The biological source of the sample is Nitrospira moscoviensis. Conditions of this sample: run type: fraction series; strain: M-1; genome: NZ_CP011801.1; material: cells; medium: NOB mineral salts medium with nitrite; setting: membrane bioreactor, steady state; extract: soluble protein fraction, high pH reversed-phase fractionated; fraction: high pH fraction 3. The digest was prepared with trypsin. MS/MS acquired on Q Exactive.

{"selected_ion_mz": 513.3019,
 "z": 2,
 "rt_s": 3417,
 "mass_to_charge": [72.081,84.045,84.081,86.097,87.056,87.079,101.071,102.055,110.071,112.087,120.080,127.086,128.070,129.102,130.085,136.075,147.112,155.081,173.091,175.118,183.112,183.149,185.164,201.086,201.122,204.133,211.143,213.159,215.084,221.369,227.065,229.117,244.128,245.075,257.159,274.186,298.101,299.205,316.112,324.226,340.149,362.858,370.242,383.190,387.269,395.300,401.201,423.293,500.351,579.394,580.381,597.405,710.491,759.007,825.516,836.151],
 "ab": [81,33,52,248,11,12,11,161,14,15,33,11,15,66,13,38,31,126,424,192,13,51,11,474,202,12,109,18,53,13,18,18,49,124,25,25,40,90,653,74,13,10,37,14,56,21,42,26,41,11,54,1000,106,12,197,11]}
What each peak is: V immonium = 72.081, E-H2O immonium = 84.045, L/I immonium = 86.097, E immonium = 102.055, R-NH3 immonium = 112.087, a2 = 173.091, y1 = 175.118, internal IP-CO = 183.149, internal LV-CO = 185.164, b2 = 201.086, internal DI-CO = 201.122, internal IP = 211.143, internal LV = 213.159, internal ED-H2O = 227.065, internal DI = 229.117, internal ED = 245.075, y2-NH3 = 257.159, y2 = 274.186, b3-H2O = 298.101, y5²⁺ = 299.205, b3 = 316.112, internal IPL = 324.226, y3-NH3 = 370.242, y3 = 387.269, internal PLLV = 423.293, y4 = 500.351, y5-NH3 = 580.381, y5 = 597.405, y6 = 710.491, y7 = 825.516
Call: AEDIPLLVR (0.99)
Precursor mass error: -2.4 ppm
Share of listed intensity explained: 87%
Source protein: Sigma-54 dependent transcriptional regulator (NITMOv2_0015, A0A0K2G6I8)
Location: 584-592
Precursor neutral mass: 1024.589 Da